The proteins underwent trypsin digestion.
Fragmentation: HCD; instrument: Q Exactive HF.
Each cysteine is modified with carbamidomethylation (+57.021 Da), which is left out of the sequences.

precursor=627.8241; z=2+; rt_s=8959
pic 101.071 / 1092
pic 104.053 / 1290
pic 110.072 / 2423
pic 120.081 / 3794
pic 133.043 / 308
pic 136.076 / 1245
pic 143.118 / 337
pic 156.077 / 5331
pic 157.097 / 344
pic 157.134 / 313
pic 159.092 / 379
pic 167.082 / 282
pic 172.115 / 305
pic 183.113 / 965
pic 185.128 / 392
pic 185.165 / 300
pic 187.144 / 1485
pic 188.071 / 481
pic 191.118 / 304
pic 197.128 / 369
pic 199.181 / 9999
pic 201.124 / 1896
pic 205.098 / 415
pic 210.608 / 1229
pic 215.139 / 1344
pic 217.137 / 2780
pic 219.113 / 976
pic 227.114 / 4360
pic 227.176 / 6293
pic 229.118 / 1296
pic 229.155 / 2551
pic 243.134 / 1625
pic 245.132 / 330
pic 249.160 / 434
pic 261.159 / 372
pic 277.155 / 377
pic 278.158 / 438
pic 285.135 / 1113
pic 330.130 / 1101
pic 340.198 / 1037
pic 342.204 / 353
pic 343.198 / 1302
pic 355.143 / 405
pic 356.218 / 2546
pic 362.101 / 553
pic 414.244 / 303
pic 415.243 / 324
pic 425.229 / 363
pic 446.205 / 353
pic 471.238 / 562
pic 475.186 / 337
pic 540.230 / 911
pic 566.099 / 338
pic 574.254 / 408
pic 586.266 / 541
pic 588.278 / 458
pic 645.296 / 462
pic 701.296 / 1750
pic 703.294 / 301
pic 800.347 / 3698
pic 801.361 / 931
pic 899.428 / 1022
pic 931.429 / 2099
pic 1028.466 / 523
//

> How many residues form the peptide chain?
Residue count: 11.

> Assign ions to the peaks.
156.077 -> y1, 227.114 -> y2, 340.198 -> y3, 471.238 -> y4, 586.266 -> y5, 701.296 -> y6, 899.428 -> y8, 1028.466 -> y9, 227.176 -> b2, 356.218 -> b3, 199.181 -> a2, 157.134 -> internal LA-CO, 185.128 -> internal LA, 201.124 -> internal EV-CO, 215.139 -> internal LE-CO, 217.137 -> internal ML-CO, 229.118 -> internal EV, 243.134 -> internal LE, 245.132 -> internal ML, 330.130 -> internal VDD, 342.204 -> internal LEV, 362.101 -> internal DDM, 475.186 -> internal DDML, 104.053 -> immonium M, 110.072 -> immonium H

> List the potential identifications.
LLEVVDDMLAH
Conf.: secure, 99%

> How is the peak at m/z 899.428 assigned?
The peak at m/z 899.428 is the ion y8, which here means the last 8 residues (VVDDMLAH), charge 1+.

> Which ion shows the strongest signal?
Identity of m/z 199.181: a2 - the first 2 residues (LL), charge 1+, minus CO.

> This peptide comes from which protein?
EH domain-containing protein 3 (EHD3, Q9NZN3), residues 378 to 388.

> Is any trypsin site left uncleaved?
No.